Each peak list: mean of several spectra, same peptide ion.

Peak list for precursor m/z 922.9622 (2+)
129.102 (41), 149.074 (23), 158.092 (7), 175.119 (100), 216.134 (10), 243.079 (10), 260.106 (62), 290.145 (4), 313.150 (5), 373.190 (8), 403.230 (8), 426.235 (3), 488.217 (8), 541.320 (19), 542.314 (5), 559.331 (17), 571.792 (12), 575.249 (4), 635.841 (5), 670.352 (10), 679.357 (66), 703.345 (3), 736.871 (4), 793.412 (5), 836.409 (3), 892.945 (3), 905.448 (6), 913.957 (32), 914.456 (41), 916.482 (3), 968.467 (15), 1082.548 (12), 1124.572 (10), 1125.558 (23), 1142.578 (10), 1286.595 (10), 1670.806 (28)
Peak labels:
175.119 y_1 +R
290.145 y_2 +D
403.230 y_3 +L
559.331 y_4 +R
916.482 y_7 +ELD
1142.578 y_9 +PE
571.792 y_9²⁺
635.841 y_10²⁺ +K
679.357 y_11²⁺ +S
736.871 y_12²⁺ +D
793.412 y_13²⁺ +I
260.106 b_2 +MQ
373.190 b_3 +I
488.217 b_4 +D
575.249 b_5 +S
703.345 b_6 +K
1286.595 b_11
1670.806 b_14 +RLD
158.092 y_1-NH3
541.320 y_4-H2O
1124.572 y_9-H2O
1125.558 y_9-NH3
670.352 y_11-H2O²⁺
243.079 b_2-NH3
913.957 p-H2O²⁺
914.456 p-NH3²⁺
216.134 internal SK
Leading candidate: MQIDSKPEELDRLDR
Assignment confidence: near certain
Elemental formula: C76H129N23O28S
Theoretical neutral mass: 1843.9098 Da
Matched intensity: 82%
Bond coverage: 10 of 14
From protein: Chaperone protein ClpB (clpB, P63284)
Protein positions: 403-417

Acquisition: Sample: Escherichia coli. Fragmented using HCD.